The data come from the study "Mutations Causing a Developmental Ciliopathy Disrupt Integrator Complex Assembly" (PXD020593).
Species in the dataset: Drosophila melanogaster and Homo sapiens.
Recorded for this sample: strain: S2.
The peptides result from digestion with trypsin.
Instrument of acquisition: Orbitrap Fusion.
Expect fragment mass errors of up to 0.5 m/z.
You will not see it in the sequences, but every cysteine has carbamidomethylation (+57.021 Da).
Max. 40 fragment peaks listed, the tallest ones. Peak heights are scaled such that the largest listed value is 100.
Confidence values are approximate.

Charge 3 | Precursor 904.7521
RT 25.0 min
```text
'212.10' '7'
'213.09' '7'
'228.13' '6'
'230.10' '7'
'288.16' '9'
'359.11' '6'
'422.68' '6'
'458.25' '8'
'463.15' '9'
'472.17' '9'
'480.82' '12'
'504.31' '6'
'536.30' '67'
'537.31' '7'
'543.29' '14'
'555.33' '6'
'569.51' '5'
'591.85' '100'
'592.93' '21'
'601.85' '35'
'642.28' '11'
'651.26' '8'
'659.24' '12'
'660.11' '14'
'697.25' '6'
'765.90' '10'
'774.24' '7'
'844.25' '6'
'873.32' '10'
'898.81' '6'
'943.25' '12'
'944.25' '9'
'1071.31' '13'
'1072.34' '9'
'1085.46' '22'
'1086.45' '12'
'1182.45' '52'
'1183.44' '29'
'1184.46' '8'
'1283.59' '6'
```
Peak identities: y10 2+ = 591.85; b9 2+ = 536.30; y10 = 1182.45; b10 2+ = 601.85; y10 isotope = 1183.44; y9 = 1085.46; b5 = 660.11; y9 2+ = 543.29; b9 = 1071.31; y9 isotope = 1086.45; b8 = 943.25; y5 = 659.24; b13 2+ = 765.90; y7 = 873.32; b8 2+ = 472.17; y2 = 288.16; b8-H2O 2+ = 463.15; b9 isotope = 1072.34; b8 isotope = 944.25; b11 2+ = 651.26; y6 = 774.24; b7 = 844.25; y12-H2O 2+ = 697.25; precursor-H2O 3+ = 898.81; b7 2+ = 422.68; y11 = 1283.59
Ranking:
1. M[+15.9949]CQHSPSVQMVQTPPDVDLEELR: 99%
Theoretical neutral mass: 2711.2353 Da; Mass error: -0.3 ppm; Intensity explained: 81%; Bonds covered: 13 of 22; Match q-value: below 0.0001; Protein's organism: Drosophila melanogaster